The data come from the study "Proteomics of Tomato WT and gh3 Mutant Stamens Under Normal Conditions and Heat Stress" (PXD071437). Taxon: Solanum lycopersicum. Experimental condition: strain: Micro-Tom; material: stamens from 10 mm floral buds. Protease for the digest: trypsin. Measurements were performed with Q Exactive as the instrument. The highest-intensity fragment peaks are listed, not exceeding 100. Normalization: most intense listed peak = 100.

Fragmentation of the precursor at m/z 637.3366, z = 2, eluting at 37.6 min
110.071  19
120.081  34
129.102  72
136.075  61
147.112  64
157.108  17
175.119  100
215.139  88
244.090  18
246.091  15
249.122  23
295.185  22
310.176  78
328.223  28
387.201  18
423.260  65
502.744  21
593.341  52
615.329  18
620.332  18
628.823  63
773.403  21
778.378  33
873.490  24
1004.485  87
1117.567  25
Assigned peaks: {"y1+ +R": 175.119, "y5+": 615.329, "y6+ +Y": 778.378, "y8+ +PE": 1004.485, "y8++": 502.744, "y9+ +L": 1117.567, "b6+": 773.403, "b6++": 387.201, "y1-H2O+": 157.108, "precursor-NH3++": 628.823, "Imm-Y": 136.075}
Rank 1: RLPEYNPTQR (confidence 99%)
Modifications: none; Mass error: +0.9 ppm; Cleavages seen: 6 of 9; Neutral mass: 1272.659 Da